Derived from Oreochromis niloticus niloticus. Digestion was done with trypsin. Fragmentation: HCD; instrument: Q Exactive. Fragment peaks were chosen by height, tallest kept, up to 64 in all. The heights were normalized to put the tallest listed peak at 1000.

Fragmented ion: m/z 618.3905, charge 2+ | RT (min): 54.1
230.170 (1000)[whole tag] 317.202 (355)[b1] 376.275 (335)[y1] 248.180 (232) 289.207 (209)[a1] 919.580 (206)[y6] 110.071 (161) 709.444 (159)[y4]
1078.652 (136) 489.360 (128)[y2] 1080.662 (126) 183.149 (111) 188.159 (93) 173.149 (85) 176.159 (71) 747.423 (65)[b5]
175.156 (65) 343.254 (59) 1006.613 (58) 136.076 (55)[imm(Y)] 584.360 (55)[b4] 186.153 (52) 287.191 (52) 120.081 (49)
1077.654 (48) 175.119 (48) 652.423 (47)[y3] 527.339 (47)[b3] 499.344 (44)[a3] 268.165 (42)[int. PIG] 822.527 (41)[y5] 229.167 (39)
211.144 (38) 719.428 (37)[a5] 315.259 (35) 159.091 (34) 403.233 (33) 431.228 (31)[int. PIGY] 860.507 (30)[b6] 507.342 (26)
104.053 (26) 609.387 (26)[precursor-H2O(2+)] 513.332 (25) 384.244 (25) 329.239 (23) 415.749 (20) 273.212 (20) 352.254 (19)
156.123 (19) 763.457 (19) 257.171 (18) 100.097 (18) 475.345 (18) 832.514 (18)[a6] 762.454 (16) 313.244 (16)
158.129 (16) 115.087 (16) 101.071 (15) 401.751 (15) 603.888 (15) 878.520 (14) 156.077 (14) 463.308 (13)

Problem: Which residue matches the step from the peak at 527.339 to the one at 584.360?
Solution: Spacing 57.021 -> glycine (G), residue mass 57.021.

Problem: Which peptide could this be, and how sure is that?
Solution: [TMT6plex]-SPIGYLK[TMT6plex]
Reliability: 0.99
Other contenders: -

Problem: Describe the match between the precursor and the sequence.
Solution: We calculate m/z 618.3918, so the error is -2.1 ppm.

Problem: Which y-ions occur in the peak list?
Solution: y1, y2, y3, y4, y5 and y6.

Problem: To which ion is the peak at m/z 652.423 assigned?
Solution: At m/z 652.423: y3, corresponding to the last 3 residues (YLK), charge 1+.

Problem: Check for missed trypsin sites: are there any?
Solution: None were missed.